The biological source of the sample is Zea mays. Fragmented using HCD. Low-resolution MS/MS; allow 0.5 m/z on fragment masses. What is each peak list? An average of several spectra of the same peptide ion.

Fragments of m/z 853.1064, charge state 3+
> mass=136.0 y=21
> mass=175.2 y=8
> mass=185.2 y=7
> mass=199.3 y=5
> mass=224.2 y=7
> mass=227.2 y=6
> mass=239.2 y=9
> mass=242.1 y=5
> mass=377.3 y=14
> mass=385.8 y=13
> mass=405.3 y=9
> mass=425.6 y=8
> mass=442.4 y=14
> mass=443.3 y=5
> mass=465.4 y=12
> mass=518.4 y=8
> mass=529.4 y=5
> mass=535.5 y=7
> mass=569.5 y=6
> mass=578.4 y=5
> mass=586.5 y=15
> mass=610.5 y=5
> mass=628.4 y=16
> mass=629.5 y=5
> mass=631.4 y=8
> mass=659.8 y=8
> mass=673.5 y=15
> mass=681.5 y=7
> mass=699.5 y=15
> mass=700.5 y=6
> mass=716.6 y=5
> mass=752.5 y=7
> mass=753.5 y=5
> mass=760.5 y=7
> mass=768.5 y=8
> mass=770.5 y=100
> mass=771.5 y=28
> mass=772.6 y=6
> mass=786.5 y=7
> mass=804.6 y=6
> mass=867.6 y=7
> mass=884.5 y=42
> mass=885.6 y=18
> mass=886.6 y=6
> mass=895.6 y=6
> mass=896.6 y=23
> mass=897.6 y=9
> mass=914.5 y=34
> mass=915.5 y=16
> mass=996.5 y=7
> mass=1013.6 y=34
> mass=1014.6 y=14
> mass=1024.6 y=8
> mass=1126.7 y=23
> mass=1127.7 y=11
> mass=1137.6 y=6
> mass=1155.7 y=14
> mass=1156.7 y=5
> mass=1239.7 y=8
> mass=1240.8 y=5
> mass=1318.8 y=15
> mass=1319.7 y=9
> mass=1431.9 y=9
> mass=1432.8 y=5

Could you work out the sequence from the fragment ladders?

The 3+ precursor ion, m/z 853.1064, has neutral mass 2556.297 Da.

From the C-terminus, the y series, with water plus one proton (19.018) as its origin:
y1 175.2: +156.2 = R
y(n) 442.4: +267.2 = residues left unassigned
y(n) 529.4: +87.0 = S
y(n) 586.5: +57.1 = G
y(n) 673.5: +87.0 = S
y(n) 770.5: +97.0 = P
y(n) 884.5: +114.0 = N
y(n) 1013.6: +129.1 = E
y(n) 1126.7: +113.1 = L/I
y(n) 1239.7: +113.0 = L/I
Intact peptide (MH+) less the final y ion: 1317.6 = residues left unassigned

b ions: N-terminus first, starting mass one proton (1.007):
b2 239.2: +238.2 = a gap that could be H + T
b4 465.4: +226.2 = a gap that could be E + P, or L/I + L/I
b5 628.4: +163.0 = Y
b6 699.5: +71.1 = A
b7 786.5: +87.0 = S
b8 914.5: +128.0 = K/Q
b(n) 1155.7: +241.2 = a gap that could be K/Q + L/I
b(n) 1318.8: +163.1 = Y
b(n) 1431.9: +113.1 = L/I

Result: [238.2 Da][226.2 Da]YAS(K/Q)[241.2 Da]YLLENPSGS[267.2 Da]R, incomplete where a mass is shown. Each L may be isoleucine.

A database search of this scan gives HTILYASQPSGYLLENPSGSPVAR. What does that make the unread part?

The gap of 238.2 is HT, calculated 238.107.
The gap of 226.2 is IL, calculated 226.168.
The gap of 241.2 is PSG, calculated 241.106.
The gap of 267.2 is PVA, calculated 267.158.
Total: 2556.297 Da calculated, 2556.297 Da from the precursor.

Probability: 99%
Identified fragments: 175.2 y1, 239.2 b2, 385.8 y8²⁺, 442.4 y4, 443.3 y4 isotope, 465.4 b4, 529.4 y5, 578.4 b11²⁺, 586.5 y6, 610.5 b5-H2O, 628.4 b5, 629.5 b5 isotope, 659.8 b12²⁺, 673.5 y7, 681.5 b6-H2O, 699.5 b6, 700.5 b6 isotope, 716.6 b13²⁺, 752.5 y8-H2O, 768.5 b7-H2O, 770.5 y8, 771.5 y8 isotope, 786.5 b7, 867.6 y9-NH3, 884.5 y9, 885.6 y9 isotope, 896.6 b8-H2O, 914.5 b8, 915.5 b8 isotope, 996.5 y10-NH3, 1013.6 y10, 1014.6 y10 isotope, 1126.7 y11, 1127.7 y11 isotope, 1137.6 b11-H2O, 1155.7 b11, 1239.7 y12, 1240.8 y12 isotope, 1318.8 b12, 1319.7 b12 isotope, 1431.9 b13, 1432.8 b13 isotope